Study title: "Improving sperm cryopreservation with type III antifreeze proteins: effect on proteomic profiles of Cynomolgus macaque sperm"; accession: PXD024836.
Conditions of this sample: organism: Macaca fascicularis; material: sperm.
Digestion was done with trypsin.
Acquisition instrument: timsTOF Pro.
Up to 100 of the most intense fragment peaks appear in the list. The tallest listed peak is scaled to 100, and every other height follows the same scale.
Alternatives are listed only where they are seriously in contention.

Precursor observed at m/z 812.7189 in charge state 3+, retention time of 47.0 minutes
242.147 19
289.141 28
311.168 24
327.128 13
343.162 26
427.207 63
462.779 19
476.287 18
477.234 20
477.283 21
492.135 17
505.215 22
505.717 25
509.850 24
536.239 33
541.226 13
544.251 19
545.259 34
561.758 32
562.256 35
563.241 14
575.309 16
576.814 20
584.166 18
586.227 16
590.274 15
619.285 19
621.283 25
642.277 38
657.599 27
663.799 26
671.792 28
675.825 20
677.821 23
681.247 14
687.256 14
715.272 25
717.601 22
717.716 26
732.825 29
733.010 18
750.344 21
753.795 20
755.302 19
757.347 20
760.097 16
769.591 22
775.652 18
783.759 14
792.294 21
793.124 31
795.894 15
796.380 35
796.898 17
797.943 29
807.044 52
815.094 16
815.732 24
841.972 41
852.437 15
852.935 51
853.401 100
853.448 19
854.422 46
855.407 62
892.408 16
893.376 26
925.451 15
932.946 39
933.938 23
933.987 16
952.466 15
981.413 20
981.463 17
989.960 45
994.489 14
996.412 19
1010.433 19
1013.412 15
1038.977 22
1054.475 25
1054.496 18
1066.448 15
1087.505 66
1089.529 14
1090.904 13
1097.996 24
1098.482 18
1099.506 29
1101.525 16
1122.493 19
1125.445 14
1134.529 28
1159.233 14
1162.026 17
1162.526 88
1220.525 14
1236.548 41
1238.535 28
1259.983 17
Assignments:
- b3, 242.147
- b4-18, 311.168
- y7^2, 343.162
- y9^2, 427.207
- y5, 477.234
- SEDC[+57.0215] internal, 492.135
- y11^2, 544.251
- b7-18, 715.272
- y15^2, 795.894
- precursor-17^3, 807.044
- y16^2, 852.437
- y9, 853.401
- y18-17^2, 981.463
- y18^2, 989.960
- y19^2, 1054.496
- y11, 1087.505
- y20^2, 1097.996
- b10, 1122.493
- y22^2, 1162.026
- b11, 1236.548
Candidates:
- IGASEDC[+57.0215]LYLNIYAPAHADAGSK - 0.99
Modifications: carbamidomethylation on C7; Chemical formula: C106H162N28O36S; Monoisotopic mass: 2435.1427 Da; Explained intensity: 25%; Bonds covered: 12 of 22; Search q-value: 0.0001; Observed mass: 2435.135 Da; Stretches of unproven order: G2-A3, D6-C7, Y9-L10, Y13-A14, P15-A16, H17-A18, D19-K23